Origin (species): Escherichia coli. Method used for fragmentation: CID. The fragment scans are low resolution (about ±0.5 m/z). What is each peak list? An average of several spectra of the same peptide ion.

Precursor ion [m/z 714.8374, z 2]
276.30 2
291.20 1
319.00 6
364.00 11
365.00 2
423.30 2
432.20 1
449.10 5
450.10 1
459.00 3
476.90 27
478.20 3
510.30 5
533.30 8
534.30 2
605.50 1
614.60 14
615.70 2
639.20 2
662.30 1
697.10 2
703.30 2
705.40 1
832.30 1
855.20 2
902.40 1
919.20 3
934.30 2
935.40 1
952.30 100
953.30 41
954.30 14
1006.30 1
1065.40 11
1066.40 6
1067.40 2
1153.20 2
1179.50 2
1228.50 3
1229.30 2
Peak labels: 510.30: y4; 639.20: y5; 952.30: y8; 1065.40: y9; 533.30: y9²⁺; 1228.50: y10; 614.60: y10²⁺; 364.00: b3; 703.30: b6; 919.20: b8; 934.30: y8-H2O; 459.00: b4-H2O; 449.10: a4; 476.90: y8²⁺ or b4; 365.00: b3 iso1; 935.40: y8-H2O iso1; 953.30: y8 iso1; 1066.40: y9 iso1; 1229.30: y10 iso1
Suggested sequence: SLYLPESESM[Oxidation]TR (near certain, 99%)
Calculated mass: 1427.6602 Da
Share of listed intensity explained: 83%
Backbone bonds with an ion: 6 of 11
Protein match: Succinate dehydrogenase flavoprotein subunit (sdhA, P0AC41)
Protein positions: 557-568
Protein's organism: Escherichia coli